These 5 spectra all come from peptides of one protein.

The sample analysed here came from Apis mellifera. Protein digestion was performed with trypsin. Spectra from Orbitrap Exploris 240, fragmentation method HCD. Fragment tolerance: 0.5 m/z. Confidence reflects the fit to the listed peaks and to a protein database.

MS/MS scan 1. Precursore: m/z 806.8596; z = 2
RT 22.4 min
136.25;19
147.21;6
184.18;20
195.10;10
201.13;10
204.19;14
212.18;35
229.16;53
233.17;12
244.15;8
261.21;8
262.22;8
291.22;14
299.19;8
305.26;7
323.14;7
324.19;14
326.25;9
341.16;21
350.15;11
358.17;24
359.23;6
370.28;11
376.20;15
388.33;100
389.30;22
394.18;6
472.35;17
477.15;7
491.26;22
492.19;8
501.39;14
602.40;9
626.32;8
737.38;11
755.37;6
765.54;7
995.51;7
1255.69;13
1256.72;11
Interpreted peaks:
136.25: Y immonium
147.21: y1
201.13: a2
204.19: y2
212.18: b2-NH3
229.16: b2
291.22: y3
341.16: b3-NH3
358.17: b3
359.23: b3 iso1
370.28: y4-H2O
388.33: y4
389.30: y4 iso1
501.39: y5
602.40: y6
765.54: y7
995.51: y9
1255.69: y11
1256.72: y11 iso1
Match: NNEPYDDYTLPSGK 0.99

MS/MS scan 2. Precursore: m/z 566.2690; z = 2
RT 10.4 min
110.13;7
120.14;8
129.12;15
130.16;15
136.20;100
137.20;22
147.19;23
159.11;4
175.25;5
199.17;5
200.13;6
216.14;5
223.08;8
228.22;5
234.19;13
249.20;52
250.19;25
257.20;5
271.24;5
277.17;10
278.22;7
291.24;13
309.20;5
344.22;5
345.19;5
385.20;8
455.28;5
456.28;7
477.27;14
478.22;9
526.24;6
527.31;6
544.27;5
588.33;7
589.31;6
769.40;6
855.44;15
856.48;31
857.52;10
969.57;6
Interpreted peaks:
129.12: y1-H2O
147.19: y1
216.14: y2-H2O
234.19: y2
249.20: a2
277.17: b2
291.24: y3
477.27: y5
527.31: b4
588.33: y6-NH3
855.44: y8
Match: YLSYQGEGSK 0.99

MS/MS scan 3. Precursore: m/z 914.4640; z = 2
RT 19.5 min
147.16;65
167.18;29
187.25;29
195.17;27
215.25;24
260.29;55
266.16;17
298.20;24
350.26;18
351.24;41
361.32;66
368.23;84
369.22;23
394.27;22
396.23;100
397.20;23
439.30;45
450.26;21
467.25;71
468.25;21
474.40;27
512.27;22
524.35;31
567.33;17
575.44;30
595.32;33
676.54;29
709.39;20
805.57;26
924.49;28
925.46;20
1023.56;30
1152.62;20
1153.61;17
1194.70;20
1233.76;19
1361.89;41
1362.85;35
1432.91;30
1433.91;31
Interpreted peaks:
147.16: y1
260.29: y2
361.32: y3
368.23: a4
396.23: b4
397.20: b4 iso1
439.30: a5
450.26: b5-NH3
467.25: b5
468.25: b5 iso1
474.40: y4
512.27: b11 2+
524.35: b6
567.33: a7
575.44: y5
595.32: b7
676.54: y6
709.39: b8
805.57: y7
924.49: b10
925.46: b10 iso1
1023.56: b11
1152.62: b12
1153.61: b12 iso1
1233.76: y11
1361.89: y13
1362.85: y13 iso1
1432.91: y14
1433.91: y14 iso1
Match: SNGHAGANTNVETTLTLK 0.99

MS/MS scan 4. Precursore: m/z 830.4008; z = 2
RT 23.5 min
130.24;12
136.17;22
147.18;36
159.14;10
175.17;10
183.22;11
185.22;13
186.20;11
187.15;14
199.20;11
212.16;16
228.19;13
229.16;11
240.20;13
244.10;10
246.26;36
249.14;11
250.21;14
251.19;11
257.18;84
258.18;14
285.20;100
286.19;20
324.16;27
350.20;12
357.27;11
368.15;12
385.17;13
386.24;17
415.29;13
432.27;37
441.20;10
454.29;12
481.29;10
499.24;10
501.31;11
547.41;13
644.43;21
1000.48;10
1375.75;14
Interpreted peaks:
130.24: y1-NH3
147.18: y1
228.19: y2-H2O
246.26: y2
257.18: a2
285.20: b2
357.27: y3-H2O
368.15: b3-H2O
386.24: b3
415.29: y4-NH3
432.27: y4
481.29: b4-H2O
499.24: b4
547.41: y5
1000.48: b9
1375.75: y13
Match: HFTLNGDTNIDGEVK 0.99

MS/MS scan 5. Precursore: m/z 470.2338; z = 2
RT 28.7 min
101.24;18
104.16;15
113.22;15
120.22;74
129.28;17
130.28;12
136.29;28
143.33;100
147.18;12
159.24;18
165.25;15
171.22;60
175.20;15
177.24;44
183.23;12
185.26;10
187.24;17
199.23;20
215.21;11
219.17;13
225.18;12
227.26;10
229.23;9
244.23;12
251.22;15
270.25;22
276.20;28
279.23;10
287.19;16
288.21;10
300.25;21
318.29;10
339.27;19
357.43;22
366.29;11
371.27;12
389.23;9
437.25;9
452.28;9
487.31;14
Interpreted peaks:
104.16: M immonium
120.22: F immonium
143.33: a2
171.22: b2
177.24: y2
270.25: b3
339.27: b4-H2O
357.43: b4
452.28: y4
Match: AVVSMFQSA 0.99

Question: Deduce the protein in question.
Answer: Apolipophorins (LOC408961, A0A7M7SQ18).